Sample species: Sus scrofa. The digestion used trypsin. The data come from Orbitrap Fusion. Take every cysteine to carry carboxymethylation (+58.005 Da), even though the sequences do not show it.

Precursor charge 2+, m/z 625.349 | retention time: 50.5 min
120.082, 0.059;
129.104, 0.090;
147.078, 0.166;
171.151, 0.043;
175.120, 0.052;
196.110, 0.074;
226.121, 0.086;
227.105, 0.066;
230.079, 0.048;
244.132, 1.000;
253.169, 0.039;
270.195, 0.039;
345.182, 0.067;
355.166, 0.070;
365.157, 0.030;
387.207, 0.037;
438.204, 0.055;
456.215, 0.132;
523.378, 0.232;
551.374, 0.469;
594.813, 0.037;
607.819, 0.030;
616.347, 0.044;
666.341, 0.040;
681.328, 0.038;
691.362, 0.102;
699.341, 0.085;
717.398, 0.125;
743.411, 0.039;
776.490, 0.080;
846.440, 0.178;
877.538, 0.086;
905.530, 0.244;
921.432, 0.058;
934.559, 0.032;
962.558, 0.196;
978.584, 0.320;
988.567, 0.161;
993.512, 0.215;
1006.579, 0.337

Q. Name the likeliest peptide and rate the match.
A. LRAPIPQETPQ - 99%

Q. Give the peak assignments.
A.
| m/z | ion |
|---|---|
| 147.078 | y_1 |
| 244.132 | y_2 |
| 345.182 | y_3 |
| 699.341 | y_6 |
| 270.195 | b_2 |
| 551.374 | b_5 |
| 776.490 | b_7 |
| 905.530 | b_8 |
| 1006.579 | b_9 |
| 226.121 | y_2-H2O |
| 227.105 | y_2-NH3 |
| 456.215 | y_4-H2O |
| 681.328 | y_6-H2O |
| 253.169 | b_2-NH3 |
| 988.567 | b_9-H2O |
| 523.378 | a_5 |
| 877.538 | a_8 |
| 978.584 | a_9 |
| 616.347 | precursor-H2O²⁺ |
| 355.166 | internal PQE |

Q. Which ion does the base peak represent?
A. m/z 244.132 is due to y_2, that is, the last 2 residues (PQ), charge 1+.

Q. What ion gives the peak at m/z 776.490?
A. m/z: 776.490 | Ion: b_7 | Description: the first 7 residues (LRAPIPQ), charge 1+

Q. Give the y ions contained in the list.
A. y1, y2, y3 and y6.

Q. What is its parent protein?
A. Myosin-11 (A0A8D0WL37), residues 1935 to 1945; the same sequence is also encoded elsewhere (other genes: 5).